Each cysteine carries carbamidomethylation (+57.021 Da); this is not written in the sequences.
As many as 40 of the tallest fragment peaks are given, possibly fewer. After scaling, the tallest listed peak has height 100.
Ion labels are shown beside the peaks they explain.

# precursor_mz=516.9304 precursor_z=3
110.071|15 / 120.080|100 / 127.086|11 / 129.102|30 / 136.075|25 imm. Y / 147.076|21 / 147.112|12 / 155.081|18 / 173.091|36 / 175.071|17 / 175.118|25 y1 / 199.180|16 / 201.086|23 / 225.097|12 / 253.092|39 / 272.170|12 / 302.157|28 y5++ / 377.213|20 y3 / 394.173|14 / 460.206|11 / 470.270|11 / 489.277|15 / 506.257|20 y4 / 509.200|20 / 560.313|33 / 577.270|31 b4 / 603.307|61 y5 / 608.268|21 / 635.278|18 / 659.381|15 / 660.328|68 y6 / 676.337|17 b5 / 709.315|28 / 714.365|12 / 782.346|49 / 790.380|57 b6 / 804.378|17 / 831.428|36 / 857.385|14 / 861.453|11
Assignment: YRQEVNVGPETTR
How sure: 99%
Chemical formula: C65H105N21O23; Theoretical neutral mass: 1547.7692 Da; Share of listed intensity explained: 34%; Backbone bonds with an ion: 8 of 12; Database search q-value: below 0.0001; Measured neutral mass: 1547.769 Da; Order not fixed by the main ion series: Y1-E4

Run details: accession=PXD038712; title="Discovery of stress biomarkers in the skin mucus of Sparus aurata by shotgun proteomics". The sample was sourced from Sparus aurata. Conditions of this sample: material: skin mucus; treatment: hypoxia. The protein sample was treated with trypsin for digestion. Instrument used: Q Exactive.